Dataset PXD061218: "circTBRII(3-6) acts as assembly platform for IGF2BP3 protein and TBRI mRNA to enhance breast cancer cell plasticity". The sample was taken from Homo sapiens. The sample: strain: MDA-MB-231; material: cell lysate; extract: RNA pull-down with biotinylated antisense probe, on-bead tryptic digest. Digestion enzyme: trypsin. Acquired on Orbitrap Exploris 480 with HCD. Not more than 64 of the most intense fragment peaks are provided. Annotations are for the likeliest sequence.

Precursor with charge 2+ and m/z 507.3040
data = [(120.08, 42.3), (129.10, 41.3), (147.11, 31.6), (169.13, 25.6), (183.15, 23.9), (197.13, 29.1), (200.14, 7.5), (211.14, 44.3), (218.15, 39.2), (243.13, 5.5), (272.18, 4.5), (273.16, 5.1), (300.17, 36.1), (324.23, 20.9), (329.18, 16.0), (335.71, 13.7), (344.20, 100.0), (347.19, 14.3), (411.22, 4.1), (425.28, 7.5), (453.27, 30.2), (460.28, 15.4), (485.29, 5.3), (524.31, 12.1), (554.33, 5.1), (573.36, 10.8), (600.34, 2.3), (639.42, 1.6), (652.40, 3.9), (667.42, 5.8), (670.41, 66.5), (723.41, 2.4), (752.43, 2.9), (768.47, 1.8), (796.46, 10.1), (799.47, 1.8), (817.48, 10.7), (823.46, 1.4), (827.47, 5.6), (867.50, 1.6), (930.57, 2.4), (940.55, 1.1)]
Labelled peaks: 147.11 is y1 +K, 218.15 is y2 +A, 347.19 is y3 +E, 460.28 is y4 +I, 573.36 is y5 +L, 670.41 is y6 +P, 335.71 is y6^2, 817.48 is y7 +F, 930.57 is y8 +L, 197.13 is b2 +T(-18.01)L, 344.20 is b3 +F, 554.33 is b5 +PL, 667.42 is b6 +I, 796.46 is b7 +E, 867.50 is b8 +A, 129.10 is y1-H2O, 200.14 is y2-H2O, 329.18 is y3-H2O, 652.40 is y6-H2O, 799.47 is y7-H2O, 169.13 is a2, 639.42 is a6, 768.47 is a7, 183.15 is internal PL-CO, 211.14 is internal PL, 243.13 is internal IE, 324.23 is internal PLI, 453.27 is internal PLIE, 524.31 is internal PLIEA, 120.08 is imm F
Top candidate: T(-18.01)LFPLIEAK (probable)
Calculated monoisotopic mass: 1012.5957 Da | Mass error: -2.2 ppm | Cleavages seen: 8 of 8 | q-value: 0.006 | From protein: X-ray repair cross-complementing protein 5 (XRCC5, P13010) | Protein's organism: Homo sapiens | Measured neutral mass: 1012.593 Da | Residues the ladder does not order: none